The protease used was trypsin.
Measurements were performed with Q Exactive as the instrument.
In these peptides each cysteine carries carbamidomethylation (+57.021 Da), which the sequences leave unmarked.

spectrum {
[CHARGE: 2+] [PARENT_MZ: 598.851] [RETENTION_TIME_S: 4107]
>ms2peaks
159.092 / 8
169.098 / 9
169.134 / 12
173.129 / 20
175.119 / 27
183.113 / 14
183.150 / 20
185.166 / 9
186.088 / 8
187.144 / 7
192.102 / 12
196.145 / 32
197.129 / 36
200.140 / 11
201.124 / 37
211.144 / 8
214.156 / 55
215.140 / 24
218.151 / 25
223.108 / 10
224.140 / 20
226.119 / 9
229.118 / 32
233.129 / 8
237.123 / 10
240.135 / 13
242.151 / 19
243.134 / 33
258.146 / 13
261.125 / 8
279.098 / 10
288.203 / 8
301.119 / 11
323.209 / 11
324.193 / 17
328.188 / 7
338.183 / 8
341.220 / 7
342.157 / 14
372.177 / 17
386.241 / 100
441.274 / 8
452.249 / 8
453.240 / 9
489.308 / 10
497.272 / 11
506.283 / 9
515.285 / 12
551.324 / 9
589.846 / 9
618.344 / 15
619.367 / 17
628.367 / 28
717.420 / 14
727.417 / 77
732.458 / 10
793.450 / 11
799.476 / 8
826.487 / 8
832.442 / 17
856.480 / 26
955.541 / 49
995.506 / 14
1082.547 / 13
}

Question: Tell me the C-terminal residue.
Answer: Lysine (K).

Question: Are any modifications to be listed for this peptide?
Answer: No modifications to list.

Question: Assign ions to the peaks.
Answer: y2+ (218.15); y4+ (386.24); y5+ (515.29); y5++ (258.15); y6+ (628.37); y8+ (856.48); y9+ (955.54); b2+ (242.15); b3+ (341.22); y2-H2O+ (200.14); y2-NH3+ (201.12); y5-H2O+ (497.27); b2-H2O+ (224.14); b3-H2O+ (323.21); b3-NH3+ (324.19); b4-H2O+ (452.25); b4-NH3+ (453.24); b5-H2O+ (551.32); b7-H2O+ (793.45); a2+ (214.16); prec-H2O++ (589.85); int PA (169.10); int LE-CO (215.14); int VE (229.12); int PAA (240.14); int LE (243.13); int VEV (328.19); int IVEV (441.27)

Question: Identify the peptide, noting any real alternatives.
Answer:
1) QIVEVLEPAAK [99%]

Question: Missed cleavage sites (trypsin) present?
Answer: None.

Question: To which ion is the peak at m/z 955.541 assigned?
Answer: Identity of m/z 955.541: y9+ - the last 9 residues (VEVLEPAAK), charge 1+.

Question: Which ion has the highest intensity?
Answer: The identity of the m/z 386.241 peak is y4+: the last 4 residues (PAAK), charge 1+.

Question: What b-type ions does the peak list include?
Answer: b2 and b3.